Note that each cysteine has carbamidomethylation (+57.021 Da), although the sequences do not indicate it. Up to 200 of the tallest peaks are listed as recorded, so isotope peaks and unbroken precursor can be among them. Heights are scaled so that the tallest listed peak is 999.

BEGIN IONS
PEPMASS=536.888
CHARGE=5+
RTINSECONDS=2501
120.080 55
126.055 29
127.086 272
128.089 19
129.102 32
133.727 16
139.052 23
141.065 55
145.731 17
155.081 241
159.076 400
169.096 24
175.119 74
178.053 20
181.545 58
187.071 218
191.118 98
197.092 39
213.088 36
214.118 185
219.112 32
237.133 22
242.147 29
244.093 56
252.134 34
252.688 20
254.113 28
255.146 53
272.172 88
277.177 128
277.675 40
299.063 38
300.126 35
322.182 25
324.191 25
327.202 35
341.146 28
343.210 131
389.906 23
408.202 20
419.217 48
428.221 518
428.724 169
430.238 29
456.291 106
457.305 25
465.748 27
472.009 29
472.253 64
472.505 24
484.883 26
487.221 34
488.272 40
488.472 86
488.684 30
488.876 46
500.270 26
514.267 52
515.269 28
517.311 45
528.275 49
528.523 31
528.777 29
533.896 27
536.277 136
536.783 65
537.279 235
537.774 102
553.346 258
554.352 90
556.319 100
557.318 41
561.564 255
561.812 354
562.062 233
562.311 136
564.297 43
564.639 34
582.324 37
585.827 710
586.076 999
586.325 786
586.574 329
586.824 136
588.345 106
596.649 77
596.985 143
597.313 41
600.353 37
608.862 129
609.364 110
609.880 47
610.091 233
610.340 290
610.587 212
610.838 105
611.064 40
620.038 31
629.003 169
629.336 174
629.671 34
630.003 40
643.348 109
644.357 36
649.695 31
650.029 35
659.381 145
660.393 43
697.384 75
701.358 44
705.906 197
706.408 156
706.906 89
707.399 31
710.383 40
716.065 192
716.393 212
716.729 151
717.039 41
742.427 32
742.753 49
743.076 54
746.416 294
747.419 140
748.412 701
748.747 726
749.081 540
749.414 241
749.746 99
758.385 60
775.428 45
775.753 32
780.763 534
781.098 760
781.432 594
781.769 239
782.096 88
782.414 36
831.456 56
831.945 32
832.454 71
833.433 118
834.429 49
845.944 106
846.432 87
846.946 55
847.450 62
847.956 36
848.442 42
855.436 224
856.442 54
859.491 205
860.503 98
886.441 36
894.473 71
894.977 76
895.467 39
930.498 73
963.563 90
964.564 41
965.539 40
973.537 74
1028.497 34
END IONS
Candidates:
1) DAGPPPGAAPRPADGHPRPLAEPLAPR [0.99]
Mods: none | Molecular formula: C118H186N38O34 | Intensity explained: 39% | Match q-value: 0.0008 | Protein match: Beta-1,3-N-acetylglucosaminyltransferase lunatic fringe (LFNG, Q8NES3) | Residues: 87-113 | Neutral mass: 2679.404 Da
Fragment matches: 159.076 (a2) | 175.119 (y1) | 187.071 (b2) | 244.093 (b3) | 252.134 (int GPP) | 255.146 (y2-NH3) | 272.172 (y2) | 277.177 (y5 2+) | 341.146 (b4) | 343.210 (y3) | 456.291 (y4) | 488.272 (y24 5+) | 488.472 (y24 5+ iso1) | 537.279 (int PRPAD) | 553.346 (y5) | 554.352 (y5 iso1) | 600.353 (y11-NH3 2+) | 608.862 (y11 2+) | 609.364 (y11 2+ iso1) | 649.695 (y18 3+) | 650.029 (y18 3+ iso1) | 697.384 (y13-NH3 2+) | 705.906 (y13 2+) | 706.408 (y13 2+ iso1) | 706.906 (y13 2+ iso2) | 716.065 (y21 3+) | 716.393 (y21 3+ iso1) | 716.729 (y21 3+ iso2) | 748.412 (y22 3+) | 748.747 (y22 3+ iso1) | 749.081 (y22 3+ iso2) | 749.414 (y22 3+ iso3) | 780.763 (y23 3+) | 781.098 (y23 3+ iso1) | 781.432 (y23 3+ iso2) | 781.769 (y23 3+ iso3) | 963.563 (y9) | 964.564 (y9 iso1)
Looks chimeric with: VNLSAAQTLR, charge 2, m/z 536.81; its peaks: 214.118 (b2) | 327.202 (b3) | 517.311 (y4) | 588.345 (y5) | 659.381 (y6) | 746.416 (y7)

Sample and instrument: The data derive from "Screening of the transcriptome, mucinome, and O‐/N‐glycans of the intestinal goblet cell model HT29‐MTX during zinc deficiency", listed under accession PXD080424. Sample origin: Homo sapiens. The protein sample was treated with trypsin for digestion. Data were collected with HCD fragmentation on Orbitrap Eclipse.